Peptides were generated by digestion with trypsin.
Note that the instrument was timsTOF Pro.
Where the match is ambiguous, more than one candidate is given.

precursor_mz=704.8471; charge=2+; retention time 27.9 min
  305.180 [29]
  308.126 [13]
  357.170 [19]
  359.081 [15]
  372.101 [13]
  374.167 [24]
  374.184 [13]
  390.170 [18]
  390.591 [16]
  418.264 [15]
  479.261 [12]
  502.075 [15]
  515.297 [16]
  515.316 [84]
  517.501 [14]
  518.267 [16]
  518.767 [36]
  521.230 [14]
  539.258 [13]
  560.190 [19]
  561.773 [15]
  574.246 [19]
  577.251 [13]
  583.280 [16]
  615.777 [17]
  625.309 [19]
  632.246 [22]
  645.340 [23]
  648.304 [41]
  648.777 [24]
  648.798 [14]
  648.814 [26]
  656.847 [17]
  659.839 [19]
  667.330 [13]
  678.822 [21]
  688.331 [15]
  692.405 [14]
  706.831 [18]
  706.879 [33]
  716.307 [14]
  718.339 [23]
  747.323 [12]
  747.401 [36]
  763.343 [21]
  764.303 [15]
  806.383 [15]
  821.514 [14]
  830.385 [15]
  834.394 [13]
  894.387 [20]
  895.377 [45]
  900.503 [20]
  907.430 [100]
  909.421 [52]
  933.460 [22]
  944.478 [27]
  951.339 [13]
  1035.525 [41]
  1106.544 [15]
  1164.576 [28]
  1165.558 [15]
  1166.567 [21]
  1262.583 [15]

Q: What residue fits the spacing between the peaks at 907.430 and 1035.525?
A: The two peaks differ by 128.095; this matches lysine (K), residue mass 128.095.

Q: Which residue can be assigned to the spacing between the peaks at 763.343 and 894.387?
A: The step is 131.044; methionine (M) has residue mass 131.040 and matches it.

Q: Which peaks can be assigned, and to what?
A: {"y(3) +TGK": 305.18, "y(4) +L": 418.26, "y(5) +P": 515.32, "y(7) +TM": 747.40, "y(8) +C(+57.02)": 907.43, "y(9) +K": 1035.53, "y(9)²⁺": 518.27, "y(10) +E": 1164.58, "y(11)²⁺ +M": 648.30, "b(3) +IME": 374.17, "b(6) +KC(+57.02)T": 763.34, "b(7) +M": 894.39, "b(11)": 1262.58}

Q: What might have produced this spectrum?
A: IMEKC(+57.02)TMPLTGK (confidence 0.99)

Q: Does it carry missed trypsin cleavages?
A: Missed cleavage count: 1; located after K4.

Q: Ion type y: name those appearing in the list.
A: y3, y4, y5, y7, y8, y9, y10 and y11.

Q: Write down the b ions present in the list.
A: b3, b6, b7 and b11.

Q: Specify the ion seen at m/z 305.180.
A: At m/z 305.180: y(3), corresponding to the last 3 residues (TGK), charge 1+.